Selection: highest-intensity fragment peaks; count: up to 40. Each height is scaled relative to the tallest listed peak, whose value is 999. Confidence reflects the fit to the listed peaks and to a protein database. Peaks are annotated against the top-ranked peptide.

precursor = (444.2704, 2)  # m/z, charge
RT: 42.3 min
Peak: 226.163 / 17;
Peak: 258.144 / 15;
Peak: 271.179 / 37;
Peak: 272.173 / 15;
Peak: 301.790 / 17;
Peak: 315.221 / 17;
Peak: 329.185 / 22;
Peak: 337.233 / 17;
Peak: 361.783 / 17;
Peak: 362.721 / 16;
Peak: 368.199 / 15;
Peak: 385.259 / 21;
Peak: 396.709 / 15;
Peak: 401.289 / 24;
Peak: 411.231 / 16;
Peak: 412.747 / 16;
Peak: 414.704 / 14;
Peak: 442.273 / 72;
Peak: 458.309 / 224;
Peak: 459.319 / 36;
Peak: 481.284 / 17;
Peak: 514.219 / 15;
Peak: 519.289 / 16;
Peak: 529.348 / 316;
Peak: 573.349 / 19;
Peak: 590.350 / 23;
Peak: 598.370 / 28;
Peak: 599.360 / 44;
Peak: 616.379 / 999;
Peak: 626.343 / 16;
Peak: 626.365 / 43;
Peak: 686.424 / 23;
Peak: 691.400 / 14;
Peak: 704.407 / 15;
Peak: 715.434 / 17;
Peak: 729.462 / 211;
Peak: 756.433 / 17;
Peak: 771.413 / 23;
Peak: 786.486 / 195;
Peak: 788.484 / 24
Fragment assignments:
ion	m/z
y6	616.379
y5	529.348
y4	458.309
y7	729.462
y8	786.486
y2-NH3	271.179
y6-H2O	598.370
y3	401.289
int. GLSA	329.185
int. GLS	258.144
Hits:
#1 TGLSAGLLR | 99%
PTMs: none; Chemical formula: C38H70N12O12; Calculated monoisotopic mass: 886.5236 Da; Matched intensity: 76%; Cleavages seen: 6 of 8; Protein: Mitochondrial 2-oxoglutarate/malate carrier protein (SLC25A11, Q02978); Position in protein: 82-90; Organism: Homo sapiens; Neutral mass: 886.526 Da

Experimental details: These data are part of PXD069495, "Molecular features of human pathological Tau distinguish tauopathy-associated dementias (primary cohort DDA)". The analysed material came from Homo sapiens. Sample details: material: cerebral cortex; clinical group: Alzheimer disease; extract: sarkosyl-insoluble fraction. Peptides were produced with trypsin as the protease. Analysis was carried out on timsTOF Pro.